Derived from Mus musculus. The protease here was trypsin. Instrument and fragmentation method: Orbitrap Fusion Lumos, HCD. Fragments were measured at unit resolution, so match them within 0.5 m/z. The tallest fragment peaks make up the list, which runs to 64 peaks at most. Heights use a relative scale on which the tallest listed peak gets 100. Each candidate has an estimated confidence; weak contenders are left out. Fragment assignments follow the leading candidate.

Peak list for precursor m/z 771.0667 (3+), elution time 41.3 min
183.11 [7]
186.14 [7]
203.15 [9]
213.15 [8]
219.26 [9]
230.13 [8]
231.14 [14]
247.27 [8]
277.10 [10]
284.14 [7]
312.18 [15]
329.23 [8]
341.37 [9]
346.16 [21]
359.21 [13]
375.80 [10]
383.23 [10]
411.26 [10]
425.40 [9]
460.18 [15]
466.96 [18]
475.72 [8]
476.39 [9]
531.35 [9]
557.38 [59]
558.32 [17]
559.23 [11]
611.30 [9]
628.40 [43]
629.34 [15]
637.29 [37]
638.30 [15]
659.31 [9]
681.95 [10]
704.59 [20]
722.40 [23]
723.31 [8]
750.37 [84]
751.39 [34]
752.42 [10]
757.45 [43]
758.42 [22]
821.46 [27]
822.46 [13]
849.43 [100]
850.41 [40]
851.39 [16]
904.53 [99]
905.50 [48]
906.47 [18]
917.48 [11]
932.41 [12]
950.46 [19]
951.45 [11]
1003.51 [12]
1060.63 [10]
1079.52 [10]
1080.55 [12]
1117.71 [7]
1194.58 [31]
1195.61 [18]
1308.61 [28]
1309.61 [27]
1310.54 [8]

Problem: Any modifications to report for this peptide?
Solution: No reportable modification.

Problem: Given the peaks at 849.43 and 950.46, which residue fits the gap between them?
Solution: The peaks are 101.03 apart, matching threonine (T) with residue mass 101.05.

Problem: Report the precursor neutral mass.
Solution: 2310.178 Da, i.e. (m/z − 1.00728) × 3.

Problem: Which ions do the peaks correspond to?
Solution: 359.21 y3; 460.18 y4; 557.38 y5; 628.40 y6; 757.45 y7; 904.53 y8; 1003.51 y9; 1117.71 y10; 637.29 b5; 750.37 b6; 375.80 b6(2+); 849.43 b7; 425.40 b7(2+); 950.46 b8; 475.72 b8(2+); 1079.52 b9; 1194.58 b10; 1308.61 b11; 704.59 b12(2+); 932.41 b8-H2O; 917.48 b16-H2O(2+); 722.40 a6; 821.46 a7; 558.32 y5 isotope; 629.34 y6 isotope; 638.30 b5 isotope; 751.39 b6 isotope; 758.42 y7 isotope; 850.41 b7 isotope; 905.50 y8 isotope; 951.45 b8 isotope; 1195.61 b10 isotope; 1309.61 b11 isotope

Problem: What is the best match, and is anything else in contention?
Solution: RFVCMLVTEDNVFEAPTLVK
ID confidence: firm, 99%
Competing matches: nothing close

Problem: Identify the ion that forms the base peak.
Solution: Peak at m/z 849.43, assigned b7: the first 7 residues (RFVCMLV), charge 1+.

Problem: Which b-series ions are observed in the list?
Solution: b5, b6, b7, b8, b9, b10, b11 and b12.

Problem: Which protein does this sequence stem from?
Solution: CD166 antigen (Alcam, Q61490), residues 110 to 129.

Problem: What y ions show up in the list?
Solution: y3, y4, y5, y6, y7, y8, y9 and y10.